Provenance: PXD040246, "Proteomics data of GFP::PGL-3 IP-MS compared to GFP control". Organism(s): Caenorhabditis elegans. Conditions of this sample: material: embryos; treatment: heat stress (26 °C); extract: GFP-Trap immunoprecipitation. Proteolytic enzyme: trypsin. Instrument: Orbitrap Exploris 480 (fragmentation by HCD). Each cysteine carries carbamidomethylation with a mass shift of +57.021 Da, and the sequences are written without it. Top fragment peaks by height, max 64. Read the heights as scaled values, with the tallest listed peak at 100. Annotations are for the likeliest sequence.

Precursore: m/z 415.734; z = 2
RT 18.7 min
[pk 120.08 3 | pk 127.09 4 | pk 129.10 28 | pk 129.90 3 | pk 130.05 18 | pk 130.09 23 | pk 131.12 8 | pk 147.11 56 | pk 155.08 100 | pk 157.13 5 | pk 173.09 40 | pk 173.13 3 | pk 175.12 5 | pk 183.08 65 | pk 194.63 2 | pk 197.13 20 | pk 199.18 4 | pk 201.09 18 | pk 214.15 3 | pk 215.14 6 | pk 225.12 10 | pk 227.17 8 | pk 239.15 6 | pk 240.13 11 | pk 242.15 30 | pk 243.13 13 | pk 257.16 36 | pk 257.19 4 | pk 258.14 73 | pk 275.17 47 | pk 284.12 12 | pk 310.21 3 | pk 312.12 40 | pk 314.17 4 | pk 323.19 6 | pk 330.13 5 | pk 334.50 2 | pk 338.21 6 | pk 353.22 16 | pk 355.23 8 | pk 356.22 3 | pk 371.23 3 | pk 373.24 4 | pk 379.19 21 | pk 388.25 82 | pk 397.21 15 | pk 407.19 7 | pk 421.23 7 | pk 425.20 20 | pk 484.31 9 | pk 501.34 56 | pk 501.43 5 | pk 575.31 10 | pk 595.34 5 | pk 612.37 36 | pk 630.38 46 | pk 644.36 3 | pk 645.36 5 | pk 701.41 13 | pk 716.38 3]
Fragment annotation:
* 147.11 = y1+
* 275.17 = y2+
* 388.25 = y3+
* 501.34 = y4+
* 630.38 = y5+
* 701.41 = y6+
* 201.09 = b2+
* 330.13 = b3+
* 129.10 = y1-H2O+
* 130.09 = y1-NH3+
* 257.16 = y2-H2O+
* 258.14 = y2-NH3+
* 484.31 = y4-NH3+
* 612.37 = y5-H2O+
* 183.08 = b2-H2O+
* 312.12 = b3-H2O+
* 425.20 = b4-H2O+
* 173.09 = a2+
* 199.18 = internal LL-CO
* 214.15 = internal LQ-CO
* 215.14 = internal EL-CO
* 225.12 = internal EL-H2O
* 227.17 = internal LL
* 242.15 = internal LQ
* 243.13 = internal EL
* 314.17 = internal AEL
* 355.23 = internal LLQ
Possible sequences: {"EAELLQK": 0.99}
Mods: none
Monoisotopic mass: 829.4545 Da
Bonds covered: 6 of 6
Source protein: Laminin subunit beta-1 (lam-1, O44565)
Residues: 1591-1597
Species: Caenorhabditis elegans
Neutral mass: 829.453 Da
Stretches of unproven order: none